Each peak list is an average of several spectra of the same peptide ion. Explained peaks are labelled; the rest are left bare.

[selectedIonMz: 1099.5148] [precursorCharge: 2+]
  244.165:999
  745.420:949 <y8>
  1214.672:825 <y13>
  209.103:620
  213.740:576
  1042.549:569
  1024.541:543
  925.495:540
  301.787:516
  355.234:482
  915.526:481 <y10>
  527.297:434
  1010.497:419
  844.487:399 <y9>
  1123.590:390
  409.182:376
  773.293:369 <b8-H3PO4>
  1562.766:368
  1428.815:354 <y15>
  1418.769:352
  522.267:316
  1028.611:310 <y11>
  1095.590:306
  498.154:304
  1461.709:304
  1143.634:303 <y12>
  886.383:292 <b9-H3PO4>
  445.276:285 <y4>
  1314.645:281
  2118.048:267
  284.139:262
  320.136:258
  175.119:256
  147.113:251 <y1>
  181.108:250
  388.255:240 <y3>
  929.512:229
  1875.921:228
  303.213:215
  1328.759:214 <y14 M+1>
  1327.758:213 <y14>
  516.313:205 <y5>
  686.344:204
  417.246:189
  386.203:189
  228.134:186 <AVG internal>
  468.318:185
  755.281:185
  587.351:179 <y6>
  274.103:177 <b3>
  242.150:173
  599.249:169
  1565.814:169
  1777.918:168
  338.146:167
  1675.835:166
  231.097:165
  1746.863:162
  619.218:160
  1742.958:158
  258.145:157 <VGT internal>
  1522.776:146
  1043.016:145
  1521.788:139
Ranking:
  SGET[Phospho]EDATIADLAVGTAAGQIK - 70%
  SGETEDAT[Phospho]IADLAVGTAAGQIK - 20%
  S[Phospho]GETEDATIADLAVGTAAGQIK - 10%
Localization is not certain.
From protein: Enolase (eno, P0A6P9); Protein positions: 372-393

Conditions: The material is from Escherichia coli. Precursors were fragmented using HCD.